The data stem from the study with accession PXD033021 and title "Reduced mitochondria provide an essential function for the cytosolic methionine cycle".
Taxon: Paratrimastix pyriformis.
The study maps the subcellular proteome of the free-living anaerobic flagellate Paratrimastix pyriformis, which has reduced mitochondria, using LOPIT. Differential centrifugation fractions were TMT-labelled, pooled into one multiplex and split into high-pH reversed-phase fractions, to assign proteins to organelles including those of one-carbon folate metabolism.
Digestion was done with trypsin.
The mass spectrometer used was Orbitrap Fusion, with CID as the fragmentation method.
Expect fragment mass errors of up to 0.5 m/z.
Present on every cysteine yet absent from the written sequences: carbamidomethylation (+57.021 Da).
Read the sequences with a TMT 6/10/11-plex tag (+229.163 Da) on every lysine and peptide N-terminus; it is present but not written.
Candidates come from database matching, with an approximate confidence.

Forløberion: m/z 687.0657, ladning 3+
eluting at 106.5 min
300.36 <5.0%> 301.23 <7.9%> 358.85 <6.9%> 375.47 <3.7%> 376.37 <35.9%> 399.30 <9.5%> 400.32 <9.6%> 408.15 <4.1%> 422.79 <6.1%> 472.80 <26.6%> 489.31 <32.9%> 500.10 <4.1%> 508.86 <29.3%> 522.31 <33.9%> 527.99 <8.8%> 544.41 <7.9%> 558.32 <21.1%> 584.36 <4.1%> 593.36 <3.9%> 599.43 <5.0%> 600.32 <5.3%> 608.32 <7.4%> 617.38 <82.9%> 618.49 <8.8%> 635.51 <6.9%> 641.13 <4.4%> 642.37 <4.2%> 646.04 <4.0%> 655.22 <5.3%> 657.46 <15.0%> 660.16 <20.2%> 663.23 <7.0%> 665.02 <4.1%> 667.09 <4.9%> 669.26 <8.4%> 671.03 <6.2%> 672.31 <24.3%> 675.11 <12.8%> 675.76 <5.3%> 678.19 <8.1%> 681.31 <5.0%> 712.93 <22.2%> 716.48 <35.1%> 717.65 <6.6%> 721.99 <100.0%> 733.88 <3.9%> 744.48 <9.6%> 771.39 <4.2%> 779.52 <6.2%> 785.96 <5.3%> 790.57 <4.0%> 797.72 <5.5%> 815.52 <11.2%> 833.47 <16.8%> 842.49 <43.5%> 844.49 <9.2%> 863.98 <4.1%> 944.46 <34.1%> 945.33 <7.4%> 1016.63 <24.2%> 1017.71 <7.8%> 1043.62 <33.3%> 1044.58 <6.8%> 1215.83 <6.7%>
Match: NTVLSAEVN[+0.9840]GQVQLK
Match confidence: good, 95%
Modifications: deamidation on N9 | Chemical formula: C84[13C]8H157N21[15N]2O29 | Intensity explained: 77% | Backbone bonds with an ion: 11 of 14 | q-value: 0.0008 | Protein: AP-2 complex subunit mu (PAPYR_3855, A0ABQ8ULR8) | Position in protein: 182-196 | Order taken from the database: N1-V3, N9-G10
Identified fragments: 358.85 y4++, 376.37 y1, 422.79 y5++, 472.80 b7++, 489.31 y2, 508.86 y7++, 522.31 b8++, 544.41 b3, 558.32 y8++, 608.32 b10++, 617.38 y3, 618.49 y3 iso1, 657.46 b4, 672.31 b11++, 712.93 b12-H2O++, 716.48 y4, 717.65 y4 iso1, 721.99 b12++, 744.48 b5, 785.96 b13++, 815.52 b6, 833.47 b14-H2O++, 842.49 b14++, 844.49 y5, 944.46 b7, 945.33 b7 iso1, 1016.63 y7, 1017.71 y7 iso1, 1043.62 b8, 1044.58 b8 iso1